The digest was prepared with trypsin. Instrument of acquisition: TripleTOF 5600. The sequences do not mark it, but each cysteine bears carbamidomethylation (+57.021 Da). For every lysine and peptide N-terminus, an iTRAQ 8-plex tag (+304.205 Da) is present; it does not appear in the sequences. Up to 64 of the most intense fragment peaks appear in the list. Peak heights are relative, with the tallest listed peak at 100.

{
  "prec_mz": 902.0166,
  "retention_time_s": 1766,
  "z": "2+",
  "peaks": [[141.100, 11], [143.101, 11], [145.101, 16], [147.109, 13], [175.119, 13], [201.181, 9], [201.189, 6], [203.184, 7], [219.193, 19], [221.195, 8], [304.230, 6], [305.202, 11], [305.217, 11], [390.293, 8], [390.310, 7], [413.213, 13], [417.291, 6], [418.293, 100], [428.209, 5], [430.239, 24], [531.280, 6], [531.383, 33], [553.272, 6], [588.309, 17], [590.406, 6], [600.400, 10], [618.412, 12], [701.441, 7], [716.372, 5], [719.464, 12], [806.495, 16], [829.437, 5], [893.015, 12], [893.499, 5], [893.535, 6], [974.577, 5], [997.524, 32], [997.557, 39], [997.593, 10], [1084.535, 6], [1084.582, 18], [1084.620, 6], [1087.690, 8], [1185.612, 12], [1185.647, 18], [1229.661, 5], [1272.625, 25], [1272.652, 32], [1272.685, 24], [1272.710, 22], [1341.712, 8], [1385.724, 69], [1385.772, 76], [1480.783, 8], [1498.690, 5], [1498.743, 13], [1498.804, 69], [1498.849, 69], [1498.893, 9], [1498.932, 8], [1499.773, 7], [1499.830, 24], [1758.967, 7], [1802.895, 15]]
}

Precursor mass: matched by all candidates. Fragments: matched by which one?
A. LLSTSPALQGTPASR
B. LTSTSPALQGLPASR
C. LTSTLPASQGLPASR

The answer is A. Matched b and y ions by option: 17 for A, 4 for B and 4 for C.

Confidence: 99%
Identified fragments: 418.293 is b(1), 1385.724 is y(14), 997.557 is y(10), 531.383 is b(2), 1272.652 is y(13), 430.239 is y(4), 1084.582 is y(11), 588.309 is y(6), 806.495 is b(5), 175.119 is y(1), 413.213 is y(4)-NH3, 618.412 is b(3), 1185.612 is y(12), 893.015 is precursor-H2O²⁺, 719.464 is b(4), 600.400 is b(3)-H2O, 390.310 is a(1), 701.441 is b(4)-H2O, 531.280 is y(5), 974.577 is b(7), 716.372 is y(7), 829.437 is y(8), 893.499 is precursor-NH3²⁺